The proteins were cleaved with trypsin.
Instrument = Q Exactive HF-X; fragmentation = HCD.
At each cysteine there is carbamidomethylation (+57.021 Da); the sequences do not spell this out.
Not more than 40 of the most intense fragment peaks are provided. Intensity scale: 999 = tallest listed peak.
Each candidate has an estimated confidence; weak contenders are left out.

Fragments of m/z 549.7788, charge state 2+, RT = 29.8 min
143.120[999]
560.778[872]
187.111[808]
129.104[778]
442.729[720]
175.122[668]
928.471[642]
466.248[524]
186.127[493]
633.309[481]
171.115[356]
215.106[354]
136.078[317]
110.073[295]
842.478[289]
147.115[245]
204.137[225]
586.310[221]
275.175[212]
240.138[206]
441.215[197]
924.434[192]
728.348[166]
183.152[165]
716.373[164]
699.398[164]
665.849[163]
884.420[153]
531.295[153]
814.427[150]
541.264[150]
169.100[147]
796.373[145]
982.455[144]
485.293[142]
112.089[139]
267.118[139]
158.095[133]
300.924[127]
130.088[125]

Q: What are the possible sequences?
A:
- VDRFDYQR - 0.99

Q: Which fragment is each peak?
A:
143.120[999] [?]
560.778[872] [?]
187.111[808] [a2+]
129.104[778] [?]
442.729[720] [y6++]
175.122[668] [y1+]
928.471[642] [?]
466.248[524] [y3+]
186.127[493] [?]
633.309[481] [b5+]
171.115[356] [?]
215.106[354] [b2+]
136.078[317] [imm(Y)]
110.073[295] [?]
842.478[289] [?]
147.115[245] [?]
204.137[225] [?]
586.310[221] [?]
275.175[212] [?]
240.138[206] [?]
441.215[197] [?]
924.434[192] [b7+]
728.348[166] [y5+]
183.152[165] [?]
716.373[164] [?]
699.398[164] [?]
665.849[163] [?]
884.420[153] [?]
531.295[153] [?]
814.427[150] [?]
541.264[150] [precursor-NH3++]
169.100[147] [?]
796.373[145] [b6+]
982.455[144] [y7-NH3+]
485.293[142] [?]
112.089[139] [imm(R-NH3)]
267.118[139] [?]
158.095[133] [y1-NH3+]
300.924[127] [?]
130.088[125] [?]

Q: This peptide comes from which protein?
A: DNA ligase (ligA, A0A1D2LXL3, Brochothrix thermosphacta), residues 283 to 290.

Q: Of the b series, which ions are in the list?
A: b2, b5, b6 and b7.

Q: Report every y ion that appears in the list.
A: y1, y3, y5 and y6.